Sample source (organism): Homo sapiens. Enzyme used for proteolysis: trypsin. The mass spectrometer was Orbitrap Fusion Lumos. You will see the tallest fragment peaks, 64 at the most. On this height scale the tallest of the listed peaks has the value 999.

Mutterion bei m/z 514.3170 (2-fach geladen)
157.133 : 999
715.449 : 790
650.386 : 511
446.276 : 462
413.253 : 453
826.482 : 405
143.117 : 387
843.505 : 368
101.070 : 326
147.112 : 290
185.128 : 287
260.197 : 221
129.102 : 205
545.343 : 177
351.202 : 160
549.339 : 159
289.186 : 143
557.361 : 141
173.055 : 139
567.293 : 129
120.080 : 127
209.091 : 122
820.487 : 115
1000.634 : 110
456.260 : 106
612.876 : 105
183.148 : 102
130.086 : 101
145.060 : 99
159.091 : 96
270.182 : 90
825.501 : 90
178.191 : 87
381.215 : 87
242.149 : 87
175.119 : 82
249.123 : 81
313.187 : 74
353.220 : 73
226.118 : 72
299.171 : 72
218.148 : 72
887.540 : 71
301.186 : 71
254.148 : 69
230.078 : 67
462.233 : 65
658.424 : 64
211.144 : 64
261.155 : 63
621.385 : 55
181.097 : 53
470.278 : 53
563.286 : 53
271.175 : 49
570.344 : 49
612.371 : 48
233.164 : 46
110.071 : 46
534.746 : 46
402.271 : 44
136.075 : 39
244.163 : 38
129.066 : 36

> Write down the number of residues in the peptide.
9 residues in total.

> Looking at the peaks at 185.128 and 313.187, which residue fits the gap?
The peaks are 128.059 apart, matching glutamine (Q) with residue mass 128.059.

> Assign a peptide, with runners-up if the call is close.
ALQGLVWLK - 0.99

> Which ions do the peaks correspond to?
101.07 Imm-Q; 129.10 y1-18; 130.09 y1-17; 147.11 y1; 157.13 a2; 159.09 Imm-W; 185.13 b2; 242.15 internal LQ; 260.20 y2; 270.18 internal GLV; 299.17 internal LQG; 313.19 b3; 446.28 y3; 456.26 internal GLVW; 545.34 y4; 658.42 y5; 715.45 y6; 826.48 y7-17; 843.51 y7

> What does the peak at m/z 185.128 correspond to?
It is b2 at m/z 185.128: the first 2 residues (AL), charge 1+.